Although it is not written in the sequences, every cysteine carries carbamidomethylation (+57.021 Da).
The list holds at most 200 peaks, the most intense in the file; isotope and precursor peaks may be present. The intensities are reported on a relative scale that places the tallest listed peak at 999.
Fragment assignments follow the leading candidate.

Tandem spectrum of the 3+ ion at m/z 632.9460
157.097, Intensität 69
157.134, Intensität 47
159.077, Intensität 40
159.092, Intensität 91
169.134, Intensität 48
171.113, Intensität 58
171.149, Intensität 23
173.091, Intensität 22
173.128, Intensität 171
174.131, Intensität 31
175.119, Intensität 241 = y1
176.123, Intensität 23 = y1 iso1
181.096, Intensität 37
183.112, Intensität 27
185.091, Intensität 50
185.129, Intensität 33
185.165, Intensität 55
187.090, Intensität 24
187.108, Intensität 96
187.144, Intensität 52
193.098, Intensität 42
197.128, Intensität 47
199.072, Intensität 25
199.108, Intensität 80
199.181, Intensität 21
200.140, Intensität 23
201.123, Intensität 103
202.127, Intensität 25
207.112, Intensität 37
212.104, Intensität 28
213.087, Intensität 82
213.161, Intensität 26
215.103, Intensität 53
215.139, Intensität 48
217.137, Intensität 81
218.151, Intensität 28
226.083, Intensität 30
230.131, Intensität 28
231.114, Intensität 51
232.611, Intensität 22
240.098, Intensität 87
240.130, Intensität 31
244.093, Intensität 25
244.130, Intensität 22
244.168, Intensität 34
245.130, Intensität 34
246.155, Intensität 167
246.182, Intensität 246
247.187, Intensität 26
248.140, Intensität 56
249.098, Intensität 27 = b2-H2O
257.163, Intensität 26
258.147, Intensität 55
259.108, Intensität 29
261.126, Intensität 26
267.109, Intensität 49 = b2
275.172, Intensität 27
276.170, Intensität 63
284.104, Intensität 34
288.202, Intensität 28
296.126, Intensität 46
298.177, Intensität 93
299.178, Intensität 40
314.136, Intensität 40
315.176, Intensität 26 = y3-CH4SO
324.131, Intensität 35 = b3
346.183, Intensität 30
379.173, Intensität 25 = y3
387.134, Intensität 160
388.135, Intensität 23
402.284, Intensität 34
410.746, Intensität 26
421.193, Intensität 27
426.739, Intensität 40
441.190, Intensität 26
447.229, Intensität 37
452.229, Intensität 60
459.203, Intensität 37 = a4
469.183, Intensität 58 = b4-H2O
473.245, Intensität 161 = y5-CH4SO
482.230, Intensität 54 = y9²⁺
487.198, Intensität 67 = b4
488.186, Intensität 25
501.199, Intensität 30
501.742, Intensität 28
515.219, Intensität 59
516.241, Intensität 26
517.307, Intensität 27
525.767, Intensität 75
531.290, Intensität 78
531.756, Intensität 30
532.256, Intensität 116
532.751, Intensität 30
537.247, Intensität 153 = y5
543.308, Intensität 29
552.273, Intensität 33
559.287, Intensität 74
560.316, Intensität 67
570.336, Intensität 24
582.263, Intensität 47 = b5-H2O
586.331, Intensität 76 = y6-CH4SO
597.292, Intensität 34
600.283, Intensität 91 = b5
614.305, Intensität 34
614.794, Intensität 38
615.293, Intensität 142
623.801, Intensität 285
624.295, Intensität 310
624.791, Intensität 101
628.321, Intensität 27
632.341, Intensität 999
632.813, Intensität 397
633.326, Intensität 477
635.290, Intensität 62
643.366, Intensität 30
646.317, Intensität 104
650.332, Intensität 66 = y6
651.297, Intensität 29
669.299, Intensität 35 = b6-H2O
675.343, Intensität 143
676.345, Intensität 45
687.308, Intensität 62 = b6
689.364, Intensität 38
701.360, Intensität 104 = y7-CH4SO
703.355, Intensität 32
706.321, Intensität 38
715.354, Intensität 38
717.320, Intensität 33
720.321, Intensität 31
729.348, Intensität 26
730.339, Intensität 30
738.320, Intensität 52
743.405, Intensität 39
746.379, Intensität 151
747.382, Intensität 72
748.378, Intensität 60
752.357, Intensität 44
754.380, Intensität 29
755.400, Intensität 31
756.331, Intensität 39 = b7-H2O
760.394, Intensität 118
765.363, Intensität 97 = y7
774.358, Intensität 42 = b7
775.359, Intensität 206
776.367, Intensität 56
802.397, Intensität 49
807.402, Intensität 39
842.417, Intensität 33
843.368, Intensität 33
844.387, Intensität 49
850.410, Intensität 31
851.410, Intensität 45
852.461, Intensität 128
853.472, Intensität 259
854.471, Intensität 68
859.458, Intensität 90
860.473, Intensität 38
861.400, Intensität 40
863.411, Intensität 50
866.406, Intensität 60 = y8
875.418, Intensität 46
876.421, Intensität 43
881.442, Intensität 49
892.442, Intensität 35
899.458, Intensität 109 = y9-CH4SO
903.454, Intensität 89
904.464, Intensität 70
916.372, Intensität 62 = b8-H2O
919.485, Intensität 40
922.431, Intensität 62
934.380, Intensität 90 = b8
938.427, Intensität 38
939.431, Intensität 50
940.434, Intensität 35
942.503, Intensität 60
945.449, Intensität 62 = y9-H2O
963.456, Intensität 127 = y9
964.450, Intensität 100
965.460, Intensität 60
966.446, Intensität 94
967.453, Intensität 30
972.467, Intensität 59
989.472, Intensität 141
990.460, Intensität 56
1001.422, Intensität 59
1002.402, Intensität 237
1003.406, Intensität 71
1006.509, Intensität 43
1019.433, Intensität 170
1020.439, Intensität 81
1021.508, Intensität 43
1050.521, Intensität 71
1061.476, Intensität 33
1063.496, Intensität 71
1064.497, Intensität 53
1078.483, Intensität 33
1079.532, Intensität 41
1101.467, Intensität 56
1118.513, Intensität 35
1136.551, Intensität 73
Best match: Q[+0.9840]HGYLSSCPTN[+0.9840]LGTGM[+15.9949]R (99%)
Explained intensity: 15% | Bond coverage: 13 of 16 | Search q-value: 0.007 | Neutral mass: 1895.816 Da | Residues the ladder does not order: Q1-H2, G13-T14, G15-M16

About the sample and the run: The enzyme used for digestion was trypsin. Source instrument: Orbitrap Fusion Lumos.